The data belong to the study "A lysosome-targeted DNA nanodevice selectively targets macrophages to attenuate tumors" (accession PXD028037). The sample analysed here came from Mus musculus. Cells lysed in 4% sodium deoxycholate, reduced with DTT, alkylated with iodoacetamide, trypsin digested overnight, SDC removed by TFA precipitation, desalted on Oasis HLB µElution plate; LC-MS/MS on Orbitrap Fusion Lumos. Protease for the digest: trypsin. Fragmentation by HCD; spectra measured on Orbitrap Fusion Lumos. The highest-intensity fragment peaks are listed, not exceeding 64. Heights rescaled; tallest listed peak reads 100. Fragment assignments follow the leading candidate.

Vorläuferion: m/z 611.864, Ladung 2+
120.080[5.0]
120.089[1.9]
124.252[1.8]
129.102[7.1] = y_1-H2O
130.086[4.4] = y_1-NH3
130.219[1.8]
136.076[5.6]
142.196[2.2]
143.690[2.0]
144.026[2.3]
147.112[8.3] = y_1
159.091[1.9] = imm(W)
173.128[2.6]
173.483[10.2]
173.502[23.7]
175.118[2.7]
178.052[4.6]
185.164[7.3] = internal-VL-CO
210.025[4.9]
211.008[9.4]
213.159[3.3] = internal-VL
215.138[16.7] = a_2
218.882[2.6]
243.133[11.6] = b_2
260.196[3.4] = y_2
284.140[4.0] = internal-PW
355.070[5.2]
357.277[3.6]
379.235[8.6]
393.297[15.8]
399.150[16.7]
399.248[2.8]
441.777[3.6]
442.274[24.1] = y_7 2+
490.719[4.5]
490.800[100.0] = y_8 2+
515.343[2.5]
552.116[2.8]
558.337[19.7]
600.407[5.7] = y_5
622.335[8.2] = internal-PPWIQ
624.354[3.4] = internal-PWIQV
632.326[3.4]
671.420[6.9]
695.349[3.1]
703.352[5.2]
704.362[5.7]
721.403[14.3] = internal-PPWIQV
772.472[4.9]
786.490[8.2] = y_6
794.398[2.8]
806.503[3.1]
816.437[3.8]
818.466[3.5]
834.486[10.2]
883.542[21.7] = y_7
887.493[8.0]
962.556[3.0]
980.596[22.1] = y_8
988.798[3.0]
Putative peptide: LEPPWIQVLK, confident
Mods: none | Explained intensity: 54% | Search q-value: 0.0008 | Neutral mass: 1221.713 Da